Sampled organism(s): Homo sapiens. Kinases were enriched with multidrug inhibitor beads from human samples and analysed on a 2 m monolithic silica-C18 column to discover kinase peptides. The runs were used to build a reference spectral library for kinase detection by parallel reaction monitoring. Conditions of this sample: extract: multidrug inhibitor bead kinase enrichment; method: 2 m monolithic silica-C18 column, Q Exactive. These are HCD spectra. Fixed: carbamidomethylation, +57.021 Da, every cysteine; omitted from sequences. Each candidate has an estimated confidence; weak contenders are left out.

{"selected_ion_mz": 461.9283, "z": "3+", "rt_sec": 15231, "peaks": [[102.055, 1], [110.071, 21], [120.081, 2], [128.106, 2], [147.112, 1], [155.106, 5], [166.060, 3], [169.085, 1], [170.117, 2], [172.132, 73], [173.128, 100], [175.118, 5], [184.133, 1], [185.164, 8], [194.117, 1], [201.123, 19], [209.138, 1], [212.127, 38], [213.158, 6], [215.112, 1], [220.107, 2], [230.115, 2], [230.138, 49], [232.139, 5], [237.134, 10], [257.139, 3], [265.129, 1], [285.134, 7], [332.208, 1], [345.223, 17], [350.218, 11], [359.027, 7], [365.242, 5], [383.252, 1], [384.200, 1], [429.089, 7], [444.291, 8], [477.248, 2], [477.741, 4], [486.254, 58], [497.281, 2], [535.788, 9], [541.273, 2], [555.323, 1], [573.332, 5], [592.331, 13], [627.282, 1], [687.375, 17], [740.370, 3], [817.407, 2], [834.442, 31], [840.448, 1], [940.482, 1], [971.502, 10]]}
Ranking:
  SLIVHFNEVIGR 0.99
Monoisotopic mass: 1382.7670 Da; Mass error: -2.9 ppm; Bonds covered: 10 of 11; Taxon: Homo sapiens; Order not shown by the fragments: S1-L2
What each peak is: 175.118 y1 +R; 232.139 y2 +G; 345.223 y3 +I; 444.291 y4 +V; 573.332 y5 +E; 687.375 y6 +N; 834.442 y7 +F; 971.502 y8 +H; 486.254 y8++; 535.788 y9++ +V; 592.331 y10++ +I; 201.123 b2 +SL; 940.482 b8; 215.112 y2-NH3; 555.323 y5-H2O; 477.248 y8-H2O++; 477.741 y8-NH3++; 173.128 a2; 185.164 internal IV-CO; 209.138 internal VH-CO; 213.158 internal IV; 237.134 internal VH; 257.139 internal HF-CO; 285.134 internal HF; 350.218 internal IVH; 384.200 internal VHF; 497.281 internal IVHF; 102.055 immonium E; 110.071 immonium H; 120.081 immonium F